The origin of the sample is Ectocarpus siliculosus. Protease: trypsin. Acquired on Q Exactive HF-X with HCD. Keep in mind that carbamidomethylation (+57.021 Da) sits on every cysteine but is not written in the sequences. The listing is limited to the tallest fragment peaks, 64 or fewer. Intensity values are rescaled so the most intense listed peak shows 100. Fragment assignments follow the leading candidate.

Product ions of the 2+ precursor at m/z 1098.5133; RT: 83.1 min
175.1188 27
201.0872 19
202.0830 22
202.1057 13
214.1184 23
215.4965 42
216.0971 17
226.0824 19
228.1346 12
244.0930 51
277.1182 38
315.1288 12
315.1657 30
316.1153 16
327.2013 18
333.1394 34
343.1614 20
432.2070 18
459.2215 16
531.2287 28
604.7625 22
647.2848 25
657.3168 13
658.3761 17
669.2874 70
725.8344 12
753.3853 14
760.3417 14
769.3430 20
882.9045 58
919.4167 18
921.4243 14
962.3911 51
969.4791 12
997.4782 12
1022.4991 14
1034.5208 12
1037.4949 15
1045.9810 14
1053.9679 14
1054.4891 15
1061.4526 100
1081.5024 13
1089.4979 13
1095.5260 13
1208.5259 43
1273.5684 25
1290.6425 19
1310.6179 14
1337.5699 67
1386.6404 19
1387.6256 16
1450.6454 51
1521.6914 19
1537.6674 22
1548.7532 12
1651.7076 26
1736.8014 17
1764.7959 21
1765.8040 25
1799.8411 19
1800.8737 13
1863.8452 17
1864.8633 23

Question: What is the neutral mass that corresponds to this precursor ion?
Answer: Subtract 1.00728 from the m/z and multiply the result by 2: 2195.012 Da.

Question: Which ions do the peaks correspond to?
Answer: b9 1061.45; b11^2+ 669.29; b11 1337.57; b15^2+ 882.90; internal NE 244.09; b12 1450.65; b8 962.39; b10 1208.53; internal FE 277.12; y3 333.14; internal LSN 315.17; b9^2+ 531.23; b14 1651.71; b11-CH4SO 1273.57; b5 647.28; b15 M+1 1765.80; b16 M+1 1864.86; internal VN 214.12; internal SN 202.08; b10^2+ 604.76; b13 1537.67; b15 1764.80; internal VNE 343.16; b13^2+ 769.34; b12-CH4SO 1386.64; y2-H2O 201.09; internal NE-H2O 226.08; y4 432.21; internal NIV 327.20; internal NE-CO 216.10; a15 1736.80; b16 1863.85; y3-NH3 316.12; b18^2+ 1053.97; b13-H2O^2+ 760.34; p-H2O^2+ 1089.50; b12^2+ 725.83; internal NI 228.13; y3-H2O 315.13

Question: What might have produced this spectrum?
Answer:
  RVM(ox)EDGEEVFELSNIVNEA (confident)

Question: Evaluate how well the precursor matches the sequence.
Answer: m/z (calc) = 1098.5099; error = +3.1 ppm.

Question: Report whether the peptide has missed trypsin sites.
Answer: 1, namely after R1.

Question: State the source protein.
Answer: Imm downregulated 15 (Esi_0008_0225, D7G761), residues 326 to 344.